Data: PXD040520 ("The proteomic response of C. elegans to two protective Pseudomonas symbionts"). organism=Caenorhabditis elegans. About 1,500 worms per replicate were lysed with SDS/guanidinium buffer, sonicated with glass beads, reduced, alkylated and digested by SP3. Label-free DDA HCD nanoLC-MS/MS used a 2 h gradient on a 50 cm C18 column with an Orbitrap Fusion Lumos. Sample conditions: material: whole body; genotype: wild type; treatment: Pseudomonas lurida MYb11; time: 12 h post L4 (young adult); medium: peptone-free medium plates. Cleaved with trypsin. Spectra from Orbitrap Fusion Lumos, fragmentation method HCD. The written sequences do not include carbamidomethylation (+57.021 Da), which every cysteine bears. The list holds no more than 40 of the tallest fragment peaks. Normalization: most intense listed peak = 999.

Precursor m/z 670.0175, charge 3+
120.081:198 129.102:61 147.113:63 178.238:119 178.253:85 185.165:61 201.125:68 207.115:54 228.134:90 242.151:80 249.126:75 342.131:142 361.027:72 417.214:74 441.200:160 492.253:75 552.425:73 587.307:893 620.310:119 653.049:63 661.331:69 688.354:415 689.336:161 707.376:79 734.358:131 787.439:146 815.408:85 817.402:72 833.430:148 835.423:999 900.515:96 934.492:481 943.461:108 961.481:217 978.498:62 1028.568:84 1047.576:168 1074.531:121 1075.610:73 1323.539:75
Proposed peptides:
1) FSSGLQGGVQIVFTPDEVK (confidence 99%)
Formula: C91H142N22O29; Calculated monoisotopic mass: 2007.0313 Da; Mass error: -0.3 ppm; Intensity explained: 74%; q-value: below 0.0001; Source protein: Succinate--CoA ligase [ADP-forming] subunit beta, mitochondrial (suca-1, P53588); Protein positions: 82-100; Protein's organism: Caenorhabditis elegans; Precursor neutral mass: 2007.031 Da; Stretches of unproven order: F1-L5, P15-V18
Marked peaks:
m/z 120.081: imm. F
m/z 129.102: y1-H2O
m/z 147.113: y1
m/z 207.115: a2
m/z 228.134: internal VQ
m/z 242.151: internal LQ
m/z 249.126: internal FT
m/z 342.131: internal PDE
m/z 441.200: internal PDEV
m/z 492.253: b5
m/z 587.307: y5
m/z 620.310: b6
m/z 688.354: y6
m/z 734.358: b8
m/z 815.408: b9-H2O
m/z 833.430: b9
m/z 835.423: y7
m/z 934.492: y8
m/z 943.461: b10-H2O
m/z 961.481: b10
m/z 1047.576: y9